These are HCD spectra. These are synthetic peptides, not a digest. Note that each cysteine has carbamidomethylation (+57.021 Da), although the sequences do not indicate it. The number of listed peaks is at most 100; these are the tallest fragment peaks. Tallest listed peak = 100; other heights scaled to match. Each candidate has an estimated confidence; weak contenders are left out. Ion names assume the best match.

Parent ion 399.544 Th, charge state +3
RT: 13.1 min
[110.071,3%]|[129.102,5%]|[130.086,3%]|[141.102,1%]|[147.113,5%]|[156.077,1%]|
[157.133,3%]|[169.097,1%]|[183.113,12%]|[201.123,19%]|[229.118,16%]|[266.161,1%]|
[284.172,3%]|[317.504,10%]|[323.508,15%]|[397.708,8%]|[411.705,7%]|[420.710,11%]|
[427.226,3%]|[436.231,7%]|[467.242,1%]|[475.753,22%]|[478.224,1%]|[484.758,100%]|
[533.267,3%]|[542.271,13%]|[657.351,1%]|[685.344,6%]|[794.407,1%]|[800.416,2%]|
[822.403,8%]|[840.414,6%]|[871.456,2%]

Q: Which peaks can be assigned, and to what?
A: [(110.071, "imm(H)"), (129.102, "y1-H2O"), (130.086, "y1-NH3"), (141.102, "int(PA-CO)"), (147.113, "y1"), (169.097, "int(PA)"), (201.123, "a2"), (229.118, "b2"), (266.161, "y2-H2O"), (284.172, "y2"), (323.508, "y8^3"), (427.226, "y7-H2O^2"), (436.231, "y7^2"), (475.753, "y8-H2O^2"), (484.758, "y8^2"), (533.267, "y9-H2O^2"), (542.271, "y9^2"), (685.344, "int(PAQRTM)"), (800.416, "y6"), (871.456, "y7")]

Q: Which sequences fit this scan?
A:
1) LDPAQRTMHK (prob. 0.99)